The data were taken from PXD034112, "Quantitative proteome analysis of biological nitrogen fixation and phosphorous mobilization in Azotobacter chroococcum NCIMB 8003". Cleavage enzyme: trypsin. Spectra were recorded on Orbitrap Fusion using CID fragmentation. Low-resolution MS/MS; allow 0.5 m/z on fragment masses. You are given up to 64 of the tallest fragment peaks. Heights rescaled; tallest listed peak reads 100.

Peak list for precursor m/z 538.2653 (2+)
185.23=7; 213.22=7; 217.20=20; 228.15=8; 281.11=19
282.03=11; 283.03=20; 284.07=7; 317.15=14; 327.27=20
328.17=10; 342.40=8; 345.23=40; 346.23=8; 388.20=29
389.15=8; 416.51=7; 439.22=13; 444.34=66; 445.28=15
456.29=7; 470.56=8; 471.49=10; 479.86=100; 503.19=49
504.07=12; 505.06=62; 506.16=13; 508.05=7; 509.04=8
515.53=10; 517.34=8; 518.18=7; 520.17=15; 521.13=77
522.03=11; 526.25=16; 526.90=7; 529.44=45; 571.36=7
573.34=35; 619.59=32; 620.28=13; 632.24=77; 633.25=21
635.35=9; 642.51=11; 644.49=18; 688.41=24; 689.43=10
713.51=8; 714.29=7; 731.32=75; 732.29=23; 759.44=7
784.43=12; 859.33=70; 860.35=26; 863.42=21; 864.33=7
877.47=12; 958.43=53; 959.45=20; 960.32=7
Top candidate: GMQADEVQVV
Assignment confidence: 0.99
Competing matches: none in contention
Modifications: none
Formula: C44H74N12O17S
Precursor mass error: +13.5 ppm
Intensity explained: 54%
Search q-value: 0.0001
Measured neutral mass: 1074.516 Da
Order taken from the database: G1-Q3
Peak identities: 632.24 = b6 | 731.32 = b7 | 859.33 = b8 | 444.34 = y4 | 958.43 = b9 | 503.19 = b5 | 529.44 = precursor-H2O(2+) | 345.23 = y3 | 573.34 = y5 | 388.20 = b4 | 860.35 = b8 13C | 688.41 = y6 | 732.29 = b7 13C | 633.25 = b6 13C | 959.45 = b9 13C | 217.20 = y2 | 327.27 = y3-H2O | 445.28 = y4 13C | 317.15 = b3 | 504.07 = b5 13C | 689.43 = y6 13C | 389.15 = b4 13C | 759.44 = y7